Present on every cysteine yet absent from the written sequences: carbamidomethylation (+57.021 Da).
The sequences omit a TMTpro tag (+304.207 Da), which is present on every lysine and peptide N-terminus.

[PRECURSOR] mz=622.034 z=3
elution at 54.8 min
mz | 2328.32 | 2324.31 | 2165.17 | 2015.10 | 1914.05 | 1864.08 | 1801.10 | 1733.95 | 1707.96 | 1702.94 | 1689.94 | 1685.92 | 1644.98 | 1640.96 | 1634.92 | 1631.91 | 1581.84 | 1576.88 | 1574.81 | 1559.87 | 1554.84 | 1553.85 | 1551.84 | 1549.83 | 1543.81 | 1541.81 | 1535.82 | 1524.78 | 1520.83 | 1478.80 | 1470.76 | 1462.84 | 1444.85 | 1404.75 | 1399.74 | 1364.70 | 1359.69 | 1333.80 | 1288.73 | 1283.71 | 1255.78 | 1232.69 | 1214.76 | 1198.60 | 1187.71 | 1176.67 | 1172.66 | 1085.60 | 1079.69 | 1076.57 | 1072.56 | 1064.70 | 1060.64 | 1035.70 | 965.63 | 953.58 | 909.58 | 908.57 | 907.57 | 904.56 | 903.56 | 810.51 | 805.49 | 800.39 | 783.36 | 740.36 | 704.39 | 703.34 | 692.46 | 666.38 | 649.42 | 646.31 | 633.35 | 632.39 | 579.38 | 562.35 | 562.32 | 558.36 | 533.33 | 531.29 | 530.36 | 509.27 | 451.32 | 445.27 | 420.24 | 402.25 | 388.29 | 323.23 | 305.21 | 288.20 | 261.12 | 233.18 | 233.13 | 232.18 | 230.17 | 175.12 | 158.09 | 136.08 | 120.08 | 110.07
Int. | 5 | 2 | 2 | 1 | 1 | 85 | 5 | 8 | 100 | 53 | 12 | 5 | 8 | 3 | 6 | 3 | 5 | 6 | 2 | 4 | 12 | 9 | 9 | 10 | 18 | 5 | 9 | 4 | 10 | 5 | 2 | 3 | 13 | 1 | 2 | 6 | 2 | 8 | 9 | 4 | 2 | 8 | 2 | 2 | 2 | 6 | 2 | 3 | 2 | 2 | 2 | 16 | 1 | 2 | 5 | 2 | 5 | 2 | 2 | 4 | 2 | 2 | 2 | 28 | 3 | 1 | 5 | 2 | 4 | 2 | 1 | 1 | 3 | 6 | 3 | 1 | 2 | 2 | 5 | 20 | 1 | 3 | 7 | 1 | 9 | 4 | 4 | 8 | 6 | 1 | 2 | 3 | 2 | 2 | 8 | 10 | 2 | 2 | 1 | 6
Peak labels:
| m/z | ion |
|---|---|
| 175.12 | y1 |
| 288.20 | y2 |
| 402.25 | y3 |
| 531.29 | y4 |
| 646.31 | y5 |
| 703.34 | y6 |
| 800.39 | y7 |
| 1232.69 | y8 |
| 666.38 | y9++ |
| 1444.85 | y10 |
| 420.24 | b1 |
| 533.33 | b2 |
| 632.39 | b3 |
| 1064.70 | b4 |
| 1333.80 | b7 |
| 1462.84 | b8 |
| 1576.88 | b9 |
| 158.09 | y1-NH3 |
| 783.36 | y7-NH3 |
| 1864.08 | prec |
| 305.21 | cleaved tag |
What it could be:
* DLVKPGDENLR (very strong, 99%)
Elemental formula: C69[13C]14H140N18[15N]4O25
Monoisotopic mass: 1863.0711 Da
Explained intensity: 34%
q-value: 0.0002
Protein match: GRIP1-associated protein 1 (Gripap1, Q9JHZ4)
Order not shown by the fragments: none

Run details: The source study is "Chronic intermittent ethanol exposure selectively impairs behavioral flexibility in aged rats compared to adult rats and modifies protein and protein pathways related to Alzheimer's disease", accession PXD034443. Species sampled: Rattus norvegicus. The proteins were cleaved with trypsin. Measured on Q Exactive HF.